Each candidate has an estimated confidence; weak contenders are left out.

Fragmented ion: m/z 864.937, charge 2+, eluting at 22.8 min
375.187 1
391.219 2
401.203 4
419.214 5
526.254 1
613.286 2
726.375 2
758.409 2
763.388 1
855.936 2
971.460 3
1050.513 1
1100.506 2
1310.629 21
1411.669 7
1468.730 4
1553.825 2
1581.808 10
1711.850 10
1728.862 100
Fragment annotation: 526.254 y4+; 613.286 y5+; 726.375 y6+; 758.409 b7+; 855.936 parent-H2O++; 971.460 y8+; 1100.506 y9+; 1310.629 y11+; 1411.669 y12+; 1468.730 b13+; 1581.808 b14+; 1728.862 parent+
Match: FGLTPIENMLSHQLE
Estimated confidence: 99%
Modified residues: none | Backbone bonds with an ion: 9 of 14 | From protein: Peptidase M24 domain-containing protein (CELE_W08E12.7, Q9N5B3) | Position in protein: 188-202 | Taxon: Caenorhabditis elegans | Observed mass: 1727.859 Da | Residues whose order the peaks leave open: F1-L3, P5-I6, N8-M9, H12-Q13

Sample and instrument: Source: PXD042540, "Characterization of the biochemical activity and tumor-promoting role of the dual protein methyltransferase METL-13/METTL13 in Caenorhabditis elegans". This one is from Caenorhabditis elegans. Peptides were generated by digestion with Glu-C.